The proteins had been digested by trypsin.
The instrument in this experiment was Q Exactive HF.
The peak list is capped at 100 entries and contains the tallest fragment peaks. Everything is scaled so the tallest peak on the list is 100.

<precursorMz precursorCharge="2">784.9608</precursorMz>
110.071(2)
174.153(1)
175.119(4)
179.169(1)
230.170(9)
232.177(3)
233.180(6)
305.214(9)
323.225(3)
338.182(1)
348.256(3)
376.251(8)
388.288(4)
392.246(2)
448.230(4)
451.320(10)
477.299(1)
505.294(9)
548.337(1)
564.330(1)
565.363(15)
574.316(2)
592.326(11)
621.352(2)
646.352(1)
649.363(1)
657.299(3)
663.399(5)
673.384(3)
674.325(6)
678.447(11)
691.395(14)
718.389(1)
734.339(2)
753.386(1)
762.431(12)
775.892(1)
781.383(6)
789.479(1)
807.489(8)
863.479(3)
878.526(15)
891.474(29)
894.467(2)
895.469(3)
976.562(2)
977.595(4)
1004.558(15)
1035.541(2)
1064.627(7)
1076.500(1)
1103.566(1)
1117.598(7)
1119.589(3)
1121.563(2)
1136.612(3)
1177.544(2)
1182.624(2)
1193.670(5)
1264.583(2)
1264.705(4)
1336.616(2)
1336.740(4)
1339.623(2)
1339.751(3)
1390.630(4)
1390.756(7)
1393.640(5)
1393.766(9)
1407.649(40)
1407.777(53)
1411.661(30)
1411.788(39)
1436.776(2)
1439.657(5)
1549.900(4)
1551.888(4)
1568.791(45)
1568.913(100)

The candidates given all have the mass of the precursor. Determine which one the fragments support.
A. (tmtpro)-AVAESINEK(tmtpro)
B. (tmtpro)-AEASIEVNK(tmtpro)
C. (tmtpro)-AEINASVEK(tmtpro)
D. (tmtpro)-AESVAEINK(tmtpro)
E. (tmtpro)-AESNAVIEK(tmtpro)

Selected: D, (tmtpro)-AESVAEINK(tmtpro). Looking at matched b and y ions, we get 5 for A, 7 for B, 5 for C, 15 for D and 7 for E.

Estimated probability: 0.99
Peak identities:
m/z 305.214: whole tag
m/z 348.256: a1
m/z 376.251: b1
m/z 451.320: y1
m/z 477.299: a2
m/z 505.294: b2
m/z 548.337: y2-NH3
m/z 564.330: a3
m/z 565.363: y2
m/z 574.316: b3-H2O
m/z 592.326: b3
m/z 663.399: a4
m/z 673.384: b4-H2O
m/z 678.447: y3
m/z 691.395: b4
m/z 762.431: b5
m/z 789.479: y4-H2O
m/z 807.489: y4
m/z 863.479: a6
m/z 878.526: y5
m/z 891.474: b6
m/z 976.562: a7
m/z 977.595: y6
m/z 1004.558: b7
m/z 1064.627: y7
m/z 1193.670: y8
m/z 1568.913: precursor